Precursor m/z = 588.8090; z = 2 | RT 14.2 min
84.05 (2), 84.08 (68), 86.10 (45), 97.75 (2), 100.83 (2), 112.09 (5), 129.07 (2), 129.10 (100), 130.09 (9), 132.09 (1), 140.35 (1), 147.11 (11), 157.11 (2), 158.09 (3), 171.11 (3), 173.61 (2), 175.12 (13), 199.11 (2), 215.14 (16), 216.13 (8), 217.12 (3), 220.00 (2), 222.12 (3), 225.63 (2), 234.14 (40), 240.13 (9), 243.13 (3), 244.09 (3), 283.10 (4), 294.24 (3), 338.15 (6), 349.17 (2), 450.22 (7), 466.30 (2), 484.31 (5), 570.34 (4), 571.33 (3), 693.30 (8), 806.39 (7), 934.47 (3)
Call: IEKLNETDSK
Estimated probability: 99%
Other contenders: none found
Matched intensity: 81%
Cleavages seen: 7 of 9
From protein: Small ribosomal subunit protein uS19 (rpsS, A0A0B6AYV7)
Protein positions: 19-28
Interpreted peaks: 147.11 y1 | 234.14 y2 | 349.17 y3 | 450.22 y4 | 693.30 y6 | 806.39 y7 | 243.13 b2 | 484.31 b4 | 129.10 y1-H2O | 130.09 y1-NH3 | 216.13 y2-H2O | 217.12 y2-NH3 | 466.30 b4-H2O | 215.14 a2 | 244.09 int NE | 84.05 Imm-E-H2O | 84.08 Imm-K-NH3 | 86.10 Imm-L/I

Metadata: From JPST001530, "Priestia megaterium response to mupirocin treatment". The material is from Priestia megaterium NBRC 15308 = ATCC 14581. The sample: strain: NBRC 15308 (ATCC 14581). Peptides were produced with trypsin as the protease. The peptides were measured on Q Exactive.